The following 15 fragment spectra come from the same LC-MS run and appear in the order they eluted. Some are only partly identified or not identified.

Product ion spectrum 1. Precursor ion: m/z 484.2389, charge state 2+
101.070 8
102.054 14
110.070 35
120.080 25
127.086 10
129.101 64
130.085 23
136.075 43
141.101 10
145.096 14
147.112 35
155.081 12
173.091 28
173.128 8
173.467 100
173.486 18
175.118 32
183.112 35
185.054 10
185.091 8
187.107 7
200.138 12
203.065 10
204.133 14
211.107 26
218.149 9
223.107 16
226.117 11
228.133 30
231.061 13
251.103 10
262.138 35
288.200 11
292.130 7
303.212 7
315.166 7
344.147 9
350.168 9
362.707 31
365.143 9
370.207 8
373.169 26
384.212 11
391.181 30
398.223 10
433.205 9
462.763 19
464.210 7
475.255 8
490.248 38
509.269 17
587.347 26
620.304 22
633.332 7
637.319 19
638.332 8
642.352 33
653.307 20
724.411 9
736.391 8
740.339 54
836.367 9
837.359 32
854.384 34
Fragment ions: y1-H2O = 129.101; y6 = 740.339; imm. Y = 136.075; y4 = 490.248; y1 = 147.112; y2 = 262.138; y7 = 854.384; y7-NH3 = 837.359; y3 = 391.181; b2 = 228.133; b2-NH3 = 211.107; y3-H2O = 373.169; y1-NH3 = 130.085; y5 = 653.307; imm. E = 102.054; a2 = 200.138; int NSY = 365.143; y7-H2O = 836.367; int SYV = 350.168; b3 = 315.166; int NSYV = 464.210
Best candidate: LNSYVEDK (prob. 99%)
Measured neutral mass: 966.463 Da

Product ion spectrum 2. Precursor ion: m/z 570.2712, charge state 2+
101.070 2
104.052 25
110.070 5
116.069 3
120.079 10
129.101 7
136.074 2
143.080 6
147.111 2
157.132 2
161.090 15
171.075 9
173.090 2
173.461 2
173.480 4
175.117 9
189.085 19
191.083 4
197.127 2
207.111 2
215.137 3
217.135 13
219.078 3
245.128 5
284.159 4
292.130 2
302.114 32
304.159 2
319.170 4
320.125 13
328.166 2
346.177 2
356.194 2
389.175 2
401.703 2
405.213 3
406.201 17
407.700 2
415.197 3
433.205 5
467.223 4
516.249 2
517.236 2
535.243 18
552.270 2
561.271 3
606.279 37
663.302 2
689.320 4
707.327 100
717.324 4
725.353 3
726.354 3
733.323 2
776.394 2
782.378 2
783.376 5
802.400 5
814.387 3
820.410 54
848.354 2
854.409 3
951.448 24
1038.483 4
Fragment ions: y7 = 707.327; y8 = 820.410; y6 = 606.279; b3-H2O = 302.114; imm. M = 104.052; y9 = 951.448; b2 = 189.085; y5 = 535.243; y4 = 406.201; a2 = 161.090; b3 = 320.125; int ML-CO = 217.135; b2-H2O = 171.075; y1 = 175.117; y8-H2O = 802.400; int ML = 245.128; b4 = 433.205; y9-H2O++ = 467.223; y10 = 1038.483; y7-H2O = 689.320; y3 = 319.170; int SM-CO = 191.083; int SM = 219.078; int LT = 215.137; b4-H2O = 415.197; a4 = 405.213; y4-NH3 = 389.175; b5-H2O = 516.249; int MLT-H2O = 328.166; a3 = 292.130; y8-H2O++ = 401.703; int MLT = 346.177; int TA = 173.090; y5-H2O = 517.236; int LT-H2O = 197.127
Best candidate: TSMLTAESGSR (prob. 99%)
Protein match: Collagen alpha-3(VI) chain-like protein (ROHU_018803, A0A498NB91); Measured neutral mass: 1138.528 Da

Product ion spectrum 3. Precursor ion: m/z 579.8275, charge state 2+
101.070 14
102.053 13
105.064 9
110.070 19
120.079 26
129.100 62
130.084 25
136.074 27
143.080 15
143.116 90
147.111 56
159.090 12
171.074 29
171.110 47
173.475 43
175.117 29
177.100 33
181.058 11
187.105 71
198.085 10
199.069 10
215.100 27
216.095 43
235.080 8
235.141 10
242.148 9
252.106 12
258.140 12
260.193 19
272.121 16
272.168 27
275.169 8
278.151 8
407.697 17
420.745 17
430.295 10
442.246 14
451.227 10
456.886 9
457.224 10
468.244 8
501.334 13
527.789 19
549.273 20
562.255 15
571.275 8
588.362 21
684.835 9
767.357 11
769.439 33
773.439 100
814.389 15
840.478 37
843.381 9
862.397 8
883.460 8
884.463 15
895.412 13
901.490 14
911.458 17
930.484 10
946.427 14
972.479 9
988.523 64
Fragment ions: y8 = 773.439; a2 = 143.116; y10 = 988.523; y1-H2O = 129.100; y1 = 147.111; b2 = 171.110; int SAG = 216.095; y1-NH3 = 130.084; y6 = 588.362; y2 = 260.193; y9-NH3 = 884.463; y9 = 901.490; imm. Q = 101.070; y9-H2O++ = 442.246; y5 = 501.334; b3 = 258.140; y4 = 430.295; int SAG-H2O = 198.085; int AGL = 242.148; b6 = 571.275
Best candidate: AVSQGQSAGLIK (prob. 99%)
Measured neutral mass: 1157.640 Da

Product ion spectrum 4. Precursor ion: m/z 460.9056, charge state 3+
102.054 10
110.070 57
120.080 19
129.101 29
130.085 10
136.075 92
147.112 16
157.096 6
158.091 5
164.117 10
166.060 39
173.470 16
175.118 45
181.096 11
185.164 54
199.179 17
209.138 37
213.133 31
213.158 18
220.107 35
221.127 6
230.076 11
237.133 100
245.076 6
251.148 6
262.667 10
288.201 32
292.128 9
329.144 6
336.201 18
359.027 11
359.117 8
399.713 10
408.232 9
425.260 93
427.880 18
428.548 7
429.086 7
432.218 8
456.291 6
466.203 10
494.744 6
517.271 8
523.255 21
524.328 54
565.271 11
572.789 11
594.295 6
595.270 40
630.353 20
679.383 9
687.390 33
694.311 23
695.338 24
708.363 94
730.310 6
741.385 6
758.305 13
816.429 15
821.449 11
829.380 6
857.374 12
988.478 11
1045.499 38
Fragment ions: b2 = 237.133; y3 = 425.260; imm. Y = 136.075; imm. H = 110.070; y4 = 524.328; y1 = 175.118; y9 = 1045.499; a2 = 209.138; y5 = 687.390; y2 = 288.201; y3++ = 213.133; int VG-CO = 129.101; b7 = 694.311; y9++ = 523.255; y11+++ = 427.880; b3 = 336.201; y6 = 816.429; b8 = 857.374; y10++ = 572.789; y8 = 988.478; b6 = 565.271; int GGD = 230.076; imm. E = 102.054; y6-H2O++ = 399.713; y4++ = 262.667; y3-NH3 = 408.232; int GGDE = 359.117; int HL = 251.148; int DE = 245.076; y8++ = 494.744; a8 = 829.380; int VG = 157.096; int VGGD = 329.144; y1-NH3 = 158.091
Best candidate: VHVGGDEYVHLR (prob. 99%)
Protein match: Cystatin-B (ROHU_014770, A0A498NRV1); Measured neutral mass: 1379.695 Da

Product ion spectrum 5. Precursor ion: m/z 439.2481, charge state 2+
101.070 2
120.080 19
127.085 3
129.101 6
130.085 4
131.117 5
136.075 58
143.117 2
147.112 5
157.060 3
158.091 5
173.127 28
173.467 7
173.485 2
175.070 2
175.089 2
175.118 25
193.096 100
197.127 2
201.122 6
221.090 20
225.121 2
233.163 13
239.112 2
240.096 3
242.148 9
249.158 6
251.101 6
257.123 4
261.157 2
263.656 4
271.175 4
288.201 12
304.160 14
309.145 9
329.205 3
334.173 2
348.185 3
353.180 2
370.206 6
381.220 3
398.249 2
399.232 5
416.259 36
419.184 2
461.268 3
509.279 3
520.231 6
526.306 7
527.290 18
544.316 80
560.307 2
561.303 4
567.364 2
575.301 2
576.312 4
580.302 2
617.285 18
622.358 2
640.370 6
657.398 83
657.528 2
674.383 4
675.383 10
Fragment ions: a2 = 193.096; y5 = 657.398; y4 = 544.316; imm. Y = 136.075; y3 = 416.259; y1 = 175.118; b2 = 221.090; y4-NH3 = 527.290; y2 = 288.201; int LQ = 242.148; y4-H2O = 526.306; y5-NH3 = 640.370; int LQQ = 370.206; y3-NH3 = 399.232; y1-NH3 = 158.091; y2-NH3 = 271.175; int QQ = 257.123; y5++ = 329.205; b3 = 334.173; imm. Q = 101.070; y3-H2O = 398.249
Best candidate: GYLQQIR (prob. 99%)
Protein match: GPN-loop GTPase 3 (ROHU_016226, A0A498NKJ5); Measured neutral mass: 876.482 Da

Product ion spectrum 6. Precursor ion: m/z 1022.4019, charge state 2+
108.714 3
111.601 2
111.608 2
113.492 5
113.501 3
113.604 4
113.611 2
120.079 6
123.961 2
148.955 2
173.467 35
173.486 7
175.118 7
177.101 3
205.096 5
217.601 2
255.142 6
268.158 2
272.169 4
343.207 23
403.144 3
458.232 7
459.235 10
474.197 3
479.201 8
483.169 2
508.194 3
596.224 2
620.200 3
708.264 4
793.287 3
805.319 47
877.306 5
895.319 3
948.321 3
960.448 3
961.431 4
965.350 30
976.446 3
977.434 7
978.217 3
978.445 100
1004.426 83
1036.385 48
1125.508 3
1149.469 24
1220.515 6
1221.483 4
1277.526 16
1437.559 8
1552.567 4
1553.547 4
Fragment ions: y9 = 1036.385; y7 = 805.319; y8 = 965.350; y10 = 1149.469; y12 = 1277.526; y4 = 479.201; y13 = 1437.559; y1 = 175.118; y11 = 1220.515; imm. F = 120.079; b9-H2O = 877.306; b2 = 205.096; y6 = 708.264; int TGED = 403.144; b9 = 895.319; b5-H2O = 474.197; a2 = 177.101; y8-NH3 = 948.321
Best candidate: GFTGEDC(cam)GAIAC(cam)PNDC(cam)SGR (prob. 99%)
Measured neutral mass: 2042.789 Da

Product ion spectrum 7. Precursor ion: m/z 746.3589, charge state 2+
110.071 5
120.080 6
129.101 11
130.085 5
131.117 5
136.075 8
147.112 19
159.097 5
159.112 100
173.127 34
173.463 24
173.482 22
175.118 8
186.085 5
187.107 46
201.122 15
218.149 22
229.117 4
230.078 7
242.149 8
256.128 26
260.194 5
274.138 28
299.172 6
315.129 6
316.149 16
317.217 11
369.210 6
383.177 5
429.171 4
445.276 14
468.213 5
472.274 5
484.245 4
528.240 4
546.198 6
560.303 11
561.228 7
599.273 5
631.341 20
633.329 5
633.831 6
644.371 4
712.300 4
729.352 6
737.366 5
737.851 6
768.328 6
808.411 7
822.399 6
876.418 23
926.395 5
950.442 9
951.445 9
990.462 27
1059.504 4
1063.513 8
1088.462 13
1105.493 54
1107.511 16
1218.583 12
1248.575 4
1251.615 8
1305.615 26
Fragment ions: a2 = 159.112; y10 = 1105.493; b2 = 187.107; b3 = 274.138; y9 = 990.462; y12 = 1305.615; b3-H2O = 256.128; y8 = 876.418; y2 = 218.149; y6 = 631.341; y1 = 147.112; int SLD = 316.149; y2-NH3 = 201.122; y4 = 445.276; y10-NH3 = 1088.462; y11 = 1218.583; y1-H2O = 129.101; y3 = 317.217; y5 = 560.303; int DN = 230.078; int QVA = 299.172; int ADQ = 315.129; precursor-NH3++ = 737.851; b4-H2O = 369.210; b6-NH3 = 599.273; y1-NH3 = 130.085; int NA = 186.085; int LD = 229.117; b5-H2O = 484.245; int NADQ = 429.171
Best candidate: SVSLDNMNADQVAK (prob. 99%)
Measured neutral mass: 1490.703 Da

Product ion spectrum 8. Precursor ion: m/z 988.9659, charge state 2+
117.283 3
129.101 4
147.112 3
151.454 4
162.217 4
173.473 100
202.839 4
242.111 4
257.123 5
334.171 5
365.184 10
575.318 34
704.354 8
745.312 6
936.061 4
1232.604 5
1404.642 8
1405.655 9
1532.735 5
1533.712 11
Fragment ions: y5 = 575.318; y3 = 365.184; y13 13C = 1405.655; y13 = 1404.642; y6 = 704.354; b9 = 745.312; y11 = 1232.604; int AGQ = 257.123; y15 = 1532.735; y1-H2O = 129.101; b3-H2O = 242.111; y1 = 147.112
Best candidate: STAGQGAGDSAEQLEPLSMK (prob. 90%)
Measured neutral mass: 1975.917 Da

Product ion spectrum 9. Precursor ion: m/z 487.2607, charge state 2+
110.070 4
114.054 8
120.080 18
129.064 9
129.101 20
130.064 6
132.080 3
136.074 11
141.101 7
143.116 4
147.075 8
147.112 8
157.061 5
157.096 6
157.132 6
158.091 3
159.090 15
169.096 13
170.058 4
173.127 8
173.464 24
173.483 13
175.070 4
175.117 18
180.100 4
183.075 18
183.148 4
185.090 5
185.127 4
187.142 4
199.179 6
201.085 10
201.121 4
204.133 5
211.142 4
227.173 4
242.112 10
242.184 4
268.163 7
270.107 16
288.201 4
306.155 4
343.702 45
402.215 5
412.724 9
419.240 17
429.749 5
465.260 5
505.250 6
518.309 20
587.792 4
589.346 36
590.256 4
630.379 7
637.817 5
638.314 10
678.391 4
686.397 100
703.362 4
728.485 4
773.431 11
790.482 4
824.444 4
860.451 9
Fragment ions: y6 = 686.397; y6++ = 343.702; y5 = 589.346; y4 = 518.309; y1 = 175.117; b2-H2O = 183.075; y3 = 419.240; b3-H2O = 270.107; int PA = 169.096; y7 = 773.431; b2 = 201.085; y8 = 860.451; b1 = 114.054; int SS-CO = 147.075; int PAV = 268.163; int PA-CO = 141.101; int SP-CO = 157.096; int SS-H2O = 157.061; y3-NH3 = 402.215; int SP = 185.090; int SS = 175.070; y2 = 306.155; y1-NH3 = 158.091
Best candidate: (ac)-ASSPAVLMR (prob. 99%)
Measured neutral mass: 972.507 Da

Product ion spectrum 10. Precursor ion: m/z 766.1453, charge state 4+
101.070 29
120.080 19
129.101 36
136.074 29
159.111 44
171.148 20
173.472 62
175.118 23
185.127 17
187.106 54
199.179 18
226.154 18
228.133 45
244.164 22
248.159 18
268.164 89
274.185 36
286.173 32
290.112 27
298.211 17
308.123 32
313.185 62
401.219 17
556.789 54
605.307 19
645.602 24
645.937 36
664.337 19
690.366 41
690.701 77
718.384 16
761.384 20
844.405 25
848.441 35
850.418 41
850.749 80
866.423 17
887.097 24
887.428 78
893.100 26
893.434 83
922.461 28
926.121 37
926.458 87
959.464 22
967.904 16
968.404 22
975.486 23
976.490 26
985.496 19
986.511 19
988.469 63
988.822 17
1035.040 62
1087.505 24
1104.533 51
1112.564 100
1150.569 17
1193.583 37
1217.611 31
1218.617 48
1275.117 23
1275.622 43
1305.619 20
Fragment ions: b3-H2O = 268.164; y23+++ 13C = 926.458; y21+++ 13C = 850.749; y17+++ 13C = 690.701; y17++ = 1035.040; b2 = 187.106; a2 = 159.111; y21++ 13C = 1275.622; y17+++ = 690.366; y21+++ = 850.418; y20++ = 1193.583; y23+++ = 926.121; y2 = 274.185; y7 = 848.441; b3 = 286.173; imm. Y = 136.074; imm. Q = 101.070; y15++ = 922.461; y22+++ = 893.100; b23+++ = 887.097; y21++ = 1275.117; y1 = 175.118; imm. F = 120.080; y16++ = 986.511; y8 = 985.496
Best candidate: VSVVQYSDDPKLEFLLNEHSTKEEVR (prob. 99%)
Measured neutral mass: 3060.552 Da

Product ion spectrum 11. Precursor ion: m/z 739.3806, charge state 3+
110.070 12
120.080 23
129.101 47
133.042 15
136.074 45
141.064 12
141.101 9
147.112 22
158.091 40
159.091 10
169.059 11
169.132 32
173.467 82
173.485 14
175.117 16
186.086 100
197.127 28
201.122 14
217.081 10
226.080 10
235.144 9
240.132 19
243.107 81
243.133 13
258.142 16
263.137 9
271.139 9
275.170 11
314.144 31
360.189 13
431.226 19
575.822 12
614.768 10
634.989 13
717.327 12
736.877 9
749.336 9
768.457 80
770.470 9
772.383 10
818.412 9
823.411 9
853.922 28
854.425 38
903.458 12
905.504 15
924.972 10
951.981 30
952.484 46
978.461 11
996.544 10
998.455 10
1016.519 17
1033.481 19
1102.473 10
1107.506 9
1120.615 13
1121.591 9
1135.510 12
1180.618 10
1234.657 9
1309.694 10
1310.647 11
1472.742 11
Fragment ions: b2 = 186.086; b3 = 243.107; y7 = 768.457; y1-H2O = 129.101; y16++ 13C = 952.484; imm. Y = 136.074; a2 = 158.091; y14++ 13C = 854.425; int PV-CO = 169.132; b4 = 314.144; y16++ = 951.981; int PV = 197.127; y14++ = 853.922; imm. F = 120.080; y1 = 147.112; int APVY = 431.226; y2-NH3 = 258.142; int PVY = 360.189; imm. H = 110.070; y15++ = 903.458; y12 = 1472.742; b2-NH3 = 169.059; y2 = 275.170; b3-NH3 = 226.080; int VY = 263.137; int VY-CO = 235.144; y12++ = 736.877
Best candidate: NAGAPVYAYEFQHPPSVLQK (prob. 90%)
Protein match: Fatty acyl-hydrolase medium chain-like isoform X4 (ROHU_025185, A0A498MTB8); Measured neutral mass: 2215.120 Da

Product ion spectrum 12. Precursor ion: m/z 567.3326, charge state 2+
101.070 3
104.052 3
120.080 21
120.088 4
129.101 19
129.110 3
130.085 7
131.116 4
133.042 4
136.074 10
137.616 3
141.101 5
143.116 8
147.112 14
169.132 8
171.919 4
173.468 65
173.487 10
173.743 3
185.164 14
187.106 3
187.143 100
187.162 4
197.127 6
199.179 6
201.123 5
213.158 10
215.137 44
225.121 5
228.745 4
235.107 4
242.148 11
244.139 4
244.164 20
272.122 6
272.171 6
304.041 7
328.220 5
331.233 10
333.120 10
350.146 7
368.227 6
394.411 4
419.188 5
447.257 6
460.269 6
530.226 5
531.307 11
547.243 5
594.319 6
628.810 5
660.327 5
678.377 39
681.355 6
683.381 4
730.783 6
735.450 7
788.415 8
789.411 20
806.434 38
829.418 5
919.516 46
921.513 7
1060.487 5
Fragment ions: a2 = 187.143; y8 = 919.516; b2 = 215.137; y6 = 678.377; y7 = 806.434; imm. F = 120.080; y7-NH3 = 789.411; y1-H2O = 129.101; y1 = 147.112; y5 = 531.307; int IQ = 242.148; y3 = 331.233; y1-NH3 = 130.085; b2-H2O = 197.127; y4 = 460.269; int AEA = 272.122; int FAEA = 419.188; b3 = 328.220; imm. Q = 101.070
Best candidate: TLIQFAEALK (prob. 99%)
Protein match: Mitochondrial import inner membrane translocase subunit Tim17-A (H4Q32_023425, A0ABQ8M995); Measured neutral mass: 1132.651 Da

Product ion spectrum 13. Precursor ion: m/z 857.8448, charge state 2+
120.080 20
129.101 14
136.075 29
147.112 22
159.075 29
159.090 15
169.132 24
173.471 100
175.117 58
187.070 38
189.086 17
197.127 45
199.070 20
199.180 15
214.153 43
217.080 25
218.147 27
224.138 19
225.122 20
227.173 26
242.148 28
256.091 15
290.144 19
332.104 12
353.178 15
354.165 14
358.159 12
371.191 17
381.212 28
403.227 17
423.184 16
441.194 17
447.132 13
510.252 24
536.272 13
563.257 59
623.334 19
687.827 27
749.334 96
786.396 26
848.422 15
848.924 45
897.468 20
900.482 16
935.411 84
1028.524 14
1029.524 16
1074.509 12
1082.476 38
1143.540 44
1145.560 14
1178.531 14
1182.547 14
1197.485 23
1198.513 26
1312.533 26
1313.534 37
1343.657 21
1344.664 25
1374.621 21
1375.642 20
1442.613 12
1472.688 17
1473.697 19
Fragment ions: y5 = 749.334; y6 = 935.411; y4 = 563.257; y1 = 175.117; y7 = 1082.476; b2 = 187.070; y9 13C = 1313.534; a2 = 159.075; y9 = 1312.533; imm. F = 120.080; y2 = 290.144; y3 = 403.227; b3-H2O = 256.091; imm. W = 159.090; int SEDD = 447.132; int SED = 332.104
Best candidate: GESEDDFWWC(cam)IDR (prob. 99%)
Measured neutral mass: 1713.675 Da
Probably mixed in: QLESIDELYLEYAK, charge 2, m/z 857.43; its peaks: y1 = 147.112; y2 = 218.147; b2 = 242.148; b3 = 371.191; y3 = 381.212; y4 = 510.252; y5 = 623.334; y6 = 786.396; y8 = 1028.524; y9 = 1143.540; y11 = 1343.657

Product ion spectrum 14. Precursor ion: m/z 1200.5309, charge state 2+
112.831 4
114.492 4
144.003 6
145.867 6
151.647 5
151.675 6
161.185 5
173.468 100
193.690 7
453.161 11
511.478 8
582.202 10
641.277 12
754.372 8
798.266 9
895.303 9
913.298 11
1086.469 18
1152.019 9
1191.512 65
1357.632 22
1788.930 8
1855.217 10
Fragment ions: precursor-H2O++ = 1191.512; y12 = 1357.632; y9 = 1086.469; y5 = 641.277; b8-NH3 = 913.298; b4-NH3 = 453.161; b5-NH3 = 582.202; b7-NH3 = 798.266; y6 = 754.372
Best candidate: QPEDEDTDISALC(cam)ATLSEYSR (prob. 60%); none of these (prob. 40%)
Measured neutral mass: 2399.047 Da

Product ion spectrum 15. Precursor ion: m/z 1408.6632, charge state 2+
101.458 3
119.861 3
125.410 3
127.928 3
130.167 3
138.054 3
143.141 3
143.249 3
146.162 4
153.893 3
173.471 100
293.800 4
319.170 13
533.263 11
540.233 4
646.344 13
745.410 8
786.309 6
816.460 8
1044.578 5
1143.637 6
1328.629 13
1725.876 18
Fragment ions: y16 = 1725.876; y6 = 646.344; y3 = 319.170; y5 = 533.263; y7 = 745.410; y8 = 816.460; b7-H2O = 786.309; y11 = 1143.637; y10 = 1044.578
Best candidate: EC(cam)EGTNLESAPQELDVDLAVIVDGSR (prob. 90%)
Protein match: Collagen alpha-6(VI) chain (H4Q32_017381, A0ABQ8LZM1); Measured neutral mass: 2815.312 Da

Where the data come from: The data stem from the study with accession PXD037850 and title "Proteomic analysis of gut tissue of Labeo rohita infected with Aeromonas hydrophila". Organism(s): Labeo rohita. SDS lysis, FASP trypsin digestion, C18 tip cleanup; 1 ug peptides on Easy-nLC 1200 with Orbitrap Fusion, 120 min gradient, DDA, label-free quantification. Cleaved with trypsin. Instrument and fragmentation method: Orbitrap Fusion, HCD.